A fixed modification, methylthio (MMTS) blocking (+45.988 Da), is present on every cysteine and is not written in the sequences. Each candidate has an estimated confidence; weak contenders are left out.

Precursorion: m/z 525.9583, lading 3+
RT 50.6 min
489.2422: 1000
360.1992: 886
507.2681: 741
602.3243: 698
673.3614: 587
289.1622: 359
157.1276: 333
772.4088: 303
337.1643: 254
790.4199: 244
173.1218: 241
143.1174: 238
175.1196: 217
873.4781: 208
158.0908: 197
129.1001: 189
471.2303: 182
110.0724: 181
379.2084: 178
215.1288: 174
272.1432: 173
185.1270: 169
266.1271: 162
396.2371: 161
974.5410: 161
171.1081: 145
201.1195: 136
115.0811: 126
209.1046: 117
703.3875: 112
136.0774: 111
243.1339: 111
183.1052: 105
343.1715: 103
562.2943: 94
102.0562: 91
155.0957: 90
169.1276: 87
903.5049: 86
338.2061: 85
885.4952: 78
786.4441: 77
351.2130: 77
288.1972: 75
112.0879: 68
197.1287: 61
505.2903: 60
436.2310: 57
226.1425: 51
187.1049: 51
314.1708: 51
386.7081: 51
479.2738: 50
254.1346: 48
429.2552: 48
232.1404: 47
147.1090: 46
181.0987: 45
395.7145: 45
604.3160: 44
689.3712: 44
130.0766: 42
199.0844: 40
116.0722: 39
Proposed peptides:
#1 AVAHQPVSIAIEAGGR (50%)
#2 AVAHQPVSIALEAGGR (50%)
Measured neutral mass: 1574.853 Da
Marked peaks for the first candidate:
102.06  imm. E
110.07  imm. H
112.09  imm. R-NH3
143.12  a2
158.09  y1-NH3
175.12  y1
185.13  int IA
197.13  int PV
209.10  int AH
232.14  y2
243.13  int IE
254.13  b5++
266.13  int HQ
289.16  y3
314.17  int AIE
337.16  int AHQ
343.17  y4-NH3
351.21  a4
360.20  y4
379.21  b4
386.71  b8-H2O++
395.71  b8++
436.23  int VAHQ
471.23  y5-H2O
479.27  a5
489.24  y5
507.27  b5
602.32  y6
604.32  b6
673.36  y7
703.39  b7
772.41  b8-H2O
786.44  y8
790.42  b8
873.48  y9
885.50  b9-H2O
903.50  b9
974.54  b10

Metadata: In terms of species, the sample is from Solanum tuberosum. Experimental condition: material: tuber tissue. The peptides come from proteins digested with trypsin. Instrument for these spectra: Q Exactive.